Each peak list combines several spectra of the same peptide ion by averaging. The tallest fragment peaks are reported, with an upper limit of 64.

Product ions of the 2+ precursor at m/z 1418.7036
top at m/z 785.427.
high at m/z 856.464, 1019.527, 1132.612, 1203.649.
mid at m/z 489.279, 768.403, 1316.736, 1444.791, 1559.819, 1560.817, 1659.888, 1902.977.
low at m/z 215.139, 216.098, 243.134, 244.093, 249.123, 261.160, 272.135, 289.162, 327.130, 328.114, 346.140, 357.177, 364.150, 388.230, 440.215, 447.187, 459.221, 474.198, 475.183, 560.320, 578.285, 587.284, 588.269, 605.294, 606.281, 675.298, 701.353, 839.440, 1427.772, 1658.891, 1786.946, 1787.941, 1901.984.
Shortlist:
- IEN[Deamidated]TFLSEDQVDQLALYAPQATVNR | 80%
- IENTFLSEDQ[Deamidated]VDQLALYAPQATVNR | 15%
Protein's organism: Escherichia coli
Peaks accounted for for the first candidate: 785.427 is y(7), 856.464 is y(8), 1019.527 is y(9), 1203.649 is y(11), 1132.612 is y(10), 1560.817 is y(14) 13C, 1559.819 is y(14), 1444.791 is y(13), 1316.736 is y(12), 1902.977 is y(17) 13C, 1659.888 is y(15) 13C, 768.403 is y(7)-NH3, 489.279 is y(4), 1658.891 is y(15), 1787.941 is y(16) 13C, 243.134 is b(2), 588.269 is b(5)-H2O, 289.162 is y(2), 1901.984 is y(17), 244.093 is internal-DQ, 346.140 is internal-N[Deamidated]TF-H2O, 1786.946 is y(16), 560.320 is y(5), 388.230 is y(3), 606.281 is b(5), 357.177 is internal-DQL, 272.135 is y(2)-NH3, 216.098 is internal-DQ-CO, 1427.772 is y(13)-NH3, 364.150 is internal-N[Deamidated]TF, 839.440 is y(8)-NH3, 249.123 is internal-TF, 261.160 is internal-FL, 578.285 is a(5), 215.139 is a(2), 701.353 is b(6)-H2O

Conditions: This sample is of Escherichia coli origin. Fragmented by HCD.